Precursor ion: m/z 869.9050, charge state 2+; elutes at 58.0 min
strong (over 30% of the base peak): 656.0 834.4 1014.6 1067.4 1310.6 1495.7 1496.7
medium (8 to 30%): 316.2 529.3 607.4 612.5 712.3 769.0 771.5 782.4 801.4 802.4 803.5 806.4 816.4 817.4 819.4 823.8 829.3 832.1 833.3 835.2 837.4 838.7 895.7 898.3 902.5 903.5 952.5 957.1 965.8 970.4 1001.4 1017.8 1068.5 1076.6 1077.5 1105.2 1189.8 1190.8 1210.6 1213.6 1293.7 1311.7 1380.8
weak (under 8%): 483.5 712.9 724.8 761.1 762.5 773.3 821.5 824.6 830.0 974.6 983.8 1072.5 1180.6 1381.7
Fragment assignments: y5 529.3, y8 902.5, y9 1076.6, y10 1213.6, y10^2 607.4, y11 1310.6, y11^2 656.0, y13^2 769.0, b3 316.2, b7 837.4, b10 1210.6, b12 1380.8, b13 1495.7, y8+i 903.5, y9+i 1077.5, y11+i 1311.7, b12+i 1381.7, b13+i 1496.7
Candidate: SDILPHC[+71.0371]EEDAVDPK - 90%
Mods: propionamide on C7
Formula: C73H115N19O28S
Cleavages seen: 9 of 14

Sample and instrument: The sample was prepared from Arabidopsis thaliana. The sample: strain: Col-0; material: whole seedlings; genotype: overexpression of GFP-ΔMRF7 (lacking DUF593); treatment: GFP-Trap pull-down; time: 2 weeks; medium: half-strength MS agar; extract: GFP-Trap co-immunoprecipitate, in-gel trypsin digest. The enzyme used for digestion was trypsin. Mass spectrometer LTQ Orbitrap Velos, fragmentation CID. Fragments were measured at unit resolution, so match them within 0.5 m/z.